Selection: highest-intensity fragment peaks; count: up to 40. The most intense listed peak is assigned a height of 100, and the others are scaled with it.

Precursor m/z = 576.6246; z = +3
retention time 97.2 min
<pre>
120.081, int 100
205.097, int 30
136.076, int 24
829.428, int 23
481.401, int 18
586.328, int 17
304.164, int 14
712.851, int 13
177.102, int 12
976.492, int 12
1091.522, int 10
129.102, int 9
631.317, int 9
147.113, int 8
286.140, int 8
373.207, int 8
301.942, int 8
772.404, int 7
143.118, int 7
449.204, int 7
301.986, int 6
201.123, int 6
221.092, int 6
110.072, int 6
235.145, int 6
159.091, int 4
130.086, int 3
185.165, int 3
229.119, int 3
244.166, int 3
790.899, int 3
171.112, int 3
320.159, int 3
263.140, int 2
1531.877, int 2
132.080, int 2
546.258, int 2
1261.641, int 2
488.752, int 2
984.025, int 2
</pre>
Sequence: FGVYGLDFGWGRPEK, 99%
Calculated monoisotopic mass: 1726.8467 Da
Observed mass: 1726.852 Da
Residues the ladder does not order: G5-L6, G11-R12, P13-E14
Fragment assignments: 120.081 = immonium F | 129.102 = y(1)-H2O | 130.086 = y(1)-NH3 | 136.076 = immonium Y | 143.118 = internal GL-CO | 147.113 = y(1) | 159.091 = immonium W | 171.112 = internal GL | 177.102 = a(2) | 201.123 = internal LD-CO | 205.097 = b(2) | 221.092 = internal YG | 229.119 = internal LD | 235.145 = internal VY-CO | 263.140 = internal VY | 286.140 = internal GLD | 304.164 = b(3) | 320.159 = internal GVY | 373.207 = y(3) | 449.204 = internal YGLD | 488.752 = y(8)^2 | 546.258 = y(9)^2 | 586.328 = y(5) | 631.317 = y(11)^2 | 712.851 = y(12)^2 | 772.404 = y(6) | 790.899 = y(14)^2 | 829.428 = y(7) | 976.492 = y(8) | 1091.522 = y(9) | 1261.641 = y(11)

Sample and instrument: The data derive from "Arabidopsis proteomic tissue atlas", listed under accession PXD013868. The sample is from Arabidopsis thaliana. Recorded for this sample: strain: Columbia-0; genotype: wild type. The protease here was trypsin. The instrument in this experiment was Q Exactive HF; ions were fragmented by HCD.